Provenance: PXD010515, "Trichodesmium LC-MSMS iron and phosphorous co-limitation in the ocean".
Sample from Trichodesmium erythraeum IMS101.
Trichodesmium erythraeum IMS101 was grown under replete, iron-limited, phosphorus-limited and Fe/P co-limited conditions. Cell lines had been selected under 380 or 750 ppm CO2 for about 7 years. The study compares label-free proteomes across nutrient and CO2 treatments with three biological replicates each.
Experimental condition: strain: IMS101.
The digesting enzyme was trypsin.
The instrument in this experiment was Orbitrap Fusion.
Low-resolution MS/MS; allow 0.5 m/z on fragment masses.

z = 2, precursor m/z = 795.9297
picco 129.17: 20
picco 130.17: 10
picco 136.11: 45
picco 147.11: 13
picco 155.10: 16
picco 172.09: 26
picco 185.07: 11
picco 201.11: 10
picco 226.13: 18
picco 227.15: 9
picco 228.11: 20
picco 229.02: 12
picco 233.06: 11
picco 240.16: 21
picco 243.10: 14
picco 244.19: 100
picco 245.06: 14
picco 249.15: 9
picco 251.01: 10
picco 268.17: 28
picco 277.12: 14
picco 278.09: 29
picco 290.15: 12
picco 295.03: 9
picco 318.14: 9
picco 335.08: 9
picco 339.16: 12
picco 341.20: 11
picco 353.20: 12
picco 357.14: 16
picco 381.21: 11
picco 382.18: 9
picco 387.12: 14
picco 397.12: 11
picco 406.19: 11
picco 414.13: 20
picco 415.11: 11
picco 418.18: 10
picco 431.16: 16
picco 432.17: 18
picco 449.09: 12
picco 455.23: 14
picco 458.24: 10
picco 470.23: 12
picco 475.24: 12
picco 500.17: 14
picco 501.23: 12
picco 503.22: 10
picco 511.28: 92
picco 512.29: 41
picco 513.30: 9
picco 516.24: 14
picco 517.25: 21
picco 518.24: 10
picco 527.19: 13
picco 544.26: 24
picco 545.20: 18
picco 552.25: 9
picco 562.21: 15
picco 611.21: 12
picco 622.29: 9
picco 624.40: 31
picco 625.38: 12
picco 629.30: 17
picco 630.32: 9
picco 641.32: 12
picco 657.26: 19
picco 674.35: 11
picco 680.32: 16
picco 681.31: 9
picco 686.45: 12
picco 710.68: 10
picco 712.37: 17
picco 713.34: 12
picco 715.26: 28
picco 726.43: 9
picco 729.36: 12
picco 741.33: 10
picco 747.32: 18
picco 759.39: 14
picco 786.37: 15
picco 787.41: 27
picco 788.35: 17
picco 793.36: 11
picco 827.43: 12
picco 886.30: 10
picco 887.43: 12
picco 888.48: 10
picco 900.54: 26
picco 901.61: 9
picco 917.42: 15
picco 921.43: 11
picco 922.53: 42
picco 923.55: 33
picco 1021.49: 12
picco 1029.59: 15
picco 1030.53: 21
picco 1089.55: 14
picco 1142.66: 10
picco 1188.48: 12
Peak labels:
147.11 → y1 +K
244.19 → y2 +P
357.14 → y3 +I
414.13 → y4 +G
511.28 → y5 +P
624.40 → y6 +L
787.41 → y7 +Y
900.54 → y8 +L
1029.59 → y9 +E
1142.66 → y10 +L
172.09 → b2 +GN
335.08 → b3 +Y
449.09 → b4 +N
562.21 → b5 +L
226.13 → y2-H2O
155.10 → b2-NH3
318.14 → b3-NH3
431.16 → b4-H2O
432.17 → b4-NH3
544.26 → b5-H2O
674.35 → b6-NH3
786.37 → b7-H2O
136.11 → imm Y
512.29 → y5 M+1
625.38 → y6 M+1
788.35 → y7 M+1
901.61 → y8 M+1
Ranking:
#1 GNYNLELYLPGIPK 99%
Calculated mass: 1589.8453 Da
Precursor error: -0.3 ppm
Explained intensity: 40%
Bond coverage: 12 of 13
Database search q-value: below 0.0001